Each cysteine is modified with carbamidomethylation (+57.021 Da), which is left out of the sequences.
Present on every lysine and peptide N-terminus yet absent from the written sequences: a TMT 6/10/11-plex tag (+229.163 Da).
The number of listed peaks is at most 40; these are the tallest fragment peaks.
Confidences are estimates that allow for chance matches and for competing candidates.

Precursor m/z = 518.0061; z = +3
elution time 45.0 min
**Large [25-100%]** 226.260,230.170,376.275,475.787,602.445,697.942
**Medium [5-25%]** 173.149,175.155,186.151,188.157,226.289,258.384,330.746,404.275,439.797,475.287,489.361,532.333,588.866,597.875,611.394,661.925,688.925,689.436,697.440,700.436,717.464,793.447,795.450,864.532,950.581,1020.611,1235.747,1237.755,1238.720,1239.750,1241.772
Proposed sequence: TKFDLLK
Match confidence: 0.99
Close rivals: -
Modifications: only the fixed ones; Mass error: -2.6 ppm; Matched intensity: 45%; Cleavages seen: 6 of 6; From protein: FAST kinase domain-containing protein 5, mitochondrial (FASTKD5, Q7L8L6); Organism: Homo sapiens
Assigned peaks: b4^2+ 475.787, whole tag 230.170, y1 376.275, y3 602.445, y2 489.361, y4 717.464, b5^2+ 532.333, y5 864.532, b6^2+ 588.866, y6^2+ 611.394, y4-NH3 700.436, b4 950.581

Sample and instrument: The sample was obtained from Homo sapiens. Sample conditions: strain: SaOS-2; material: osteosarcoma cells; tmt mix: MST4 overexpression and empty vector control, three replicates each. Peptides were generated by digestion with trypsin. Spectra were acquired by HCD fragmentation; the instrument was Orbitrap Fusion.